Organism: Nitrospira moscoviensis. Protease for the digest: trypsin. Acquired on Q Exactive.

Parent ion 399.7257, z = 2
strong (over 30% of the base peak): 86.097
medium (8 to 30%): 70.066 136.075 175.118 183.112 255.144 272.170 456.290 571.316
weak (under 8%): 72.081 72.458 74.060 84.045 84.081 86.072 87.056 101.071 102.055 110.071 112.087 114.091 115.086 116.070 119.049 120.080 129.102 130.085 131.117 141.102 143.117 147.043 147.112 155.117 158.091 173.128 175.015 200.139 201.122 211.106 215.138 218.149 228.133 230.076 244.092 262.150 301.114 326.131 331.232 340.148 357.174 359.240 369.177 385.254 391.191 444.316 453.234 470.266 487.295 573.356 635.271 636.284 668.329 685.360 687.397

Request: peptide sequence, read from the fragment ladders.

Neutral mass 797.437 Da (precursor m/z 399.7257, 2+).

y ladder, read from the C-terminal end, beginning with water plus a proton (19.018):
y1 175.118: +156.100 = R
y2 272.170: +97.052 = P
y3 385.254: +113.084 = L/I
y4 456.290: +71.036 = A
y5 571.316: +115.026 = D
y6 685.360: +114.044 = N
Last y ion to whole peptide (MH+): 113.08 = L/I

So the match is LNDALPR, and its mass works out to 797.440 Da. Note that the steps do not separate L from I.

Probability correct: 99%
Assigned peaks: 70.066: imm(P), 86.097: imm(L/I), 87.056: imm(N), 112.087: imm(R-NH3), 158.091: y1-NH3, 175.118: y1, 200.139: a2, 211.106: b2-NH3, 228.133: b2, 230.076: int. ND, 255.144: y2-NH3, 272.170: y2, 301.114: int. NDA, 326.131: b3-NH3, 385.254: y3, 456.290: y4, 571.316: y5, 668.329: y6-NH3, 685.360: y6